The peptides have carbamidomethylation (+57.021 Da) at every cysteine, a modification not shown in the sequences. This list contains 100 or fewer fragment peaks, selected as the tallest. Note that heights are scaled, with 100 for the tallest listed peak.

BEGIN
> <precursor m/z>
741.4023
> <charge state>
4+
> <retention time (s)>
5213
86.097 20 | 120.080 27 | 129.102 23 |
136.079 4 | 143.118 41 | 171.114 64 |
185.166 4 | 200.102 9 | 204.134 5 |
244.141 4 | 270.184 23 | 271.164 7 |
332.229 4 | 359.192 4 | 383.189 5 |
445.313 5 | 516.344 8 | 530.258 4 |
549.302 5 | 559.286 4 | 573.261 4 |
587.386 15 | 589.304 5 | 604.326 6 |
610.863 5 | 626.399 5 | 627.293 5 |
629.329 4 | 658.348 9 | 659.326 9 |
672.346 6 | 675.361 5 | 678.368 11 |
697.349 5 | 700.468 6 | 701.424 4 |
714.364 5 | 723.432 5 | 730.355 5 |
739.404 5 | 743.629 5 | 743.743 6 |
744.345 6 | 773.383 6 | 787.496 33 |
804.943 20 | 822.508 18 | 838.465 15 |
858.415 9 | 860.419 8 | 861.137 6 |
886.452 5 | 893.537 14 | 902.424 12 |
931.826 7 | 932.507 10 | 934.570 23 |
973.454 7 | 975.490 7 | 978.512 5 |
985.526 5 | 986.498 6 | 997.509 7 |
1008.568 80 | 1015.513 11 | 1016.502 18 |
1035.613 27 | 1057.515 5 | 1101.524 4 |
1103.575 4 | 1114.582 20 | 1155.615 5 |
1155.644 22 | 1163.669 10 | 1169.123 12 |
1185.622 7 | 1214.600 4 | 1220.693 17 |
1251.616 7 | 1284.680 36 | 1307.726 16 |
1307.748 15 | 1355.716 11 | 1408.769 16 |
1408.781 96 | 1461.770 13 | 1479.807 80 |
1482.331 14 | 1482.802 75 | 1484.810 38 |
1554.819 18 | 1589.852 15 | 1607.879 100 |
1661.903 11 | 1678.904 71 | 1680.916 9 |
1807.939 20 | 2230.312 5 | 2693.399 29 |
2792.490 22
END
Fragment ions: 204.134 y2 +GK, 332.229 y3 +K, 445.313 y4 +L, 516.344 y5 +A, 587.386 y6 +A, 700.468 y7 +L, 787.496 y8 +S, 934.570 y9 +F, 1035.613 y10 +T, 1163.669 y11 +Q, 1220.693 y12 +G, 610.863 y12++, 1307.726 y13 +S, 1408.781 y14 +T, 1479.807 y15 +A, 1607.879 y16 +Q, 1678.904 y17 +A, 1807.939 y18 +E, 714.364 y21+++ +ADF, 1169.123 y23++ +PV, 2693.399 y26 +IDK, 2792.490 y27 +V, 171.114 b2 +AV, 270.184 b3 +V, 626.399 b6 +IDK, 723.432 b7 +P, 822.508 b8 +V, 893.537 b9 +A, 1008.568 b10 +D, 1155.644 b11 +F, 1284.680 b12 +E, 1355.716 b13 +A, 678.368 b13++, 1554.819 b15 +QA, 1408.769 b28++, 129.102 y1-H2O, 1589.852 y16-H2O, 1661.903 y17-NH3, 143.118 a2, 200.102 int. AQ, 383.189 int. PVAD, 530.258 int. PVADF, 86.097 imm L/I, 120.080 imm F
Call: AVVIDKPVADFEAQATSGQTFSLAALKGK, confident
Mods: none
Molecular formula: C133H216N34O42
Error: -0.4 ppm
Matched intensity: 68%
Bonds covered: 25 of 28
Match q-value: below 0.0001
Measured neutral mass: 2961.580 Da
Order not shown by the fragments: A1-V2, I4-K6

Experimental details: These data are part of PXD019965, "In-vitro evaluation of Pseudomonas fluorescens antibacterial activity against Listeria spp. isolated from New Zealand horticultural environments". Taxon: Pseudomonas fluorescens. The sample: material: cells; medium: BHI broth; time: 24 h growth; extract: whole-cell lysate, tryptic digest. Digest: trypsin. Acquisition instrument: TripleTOF 6600.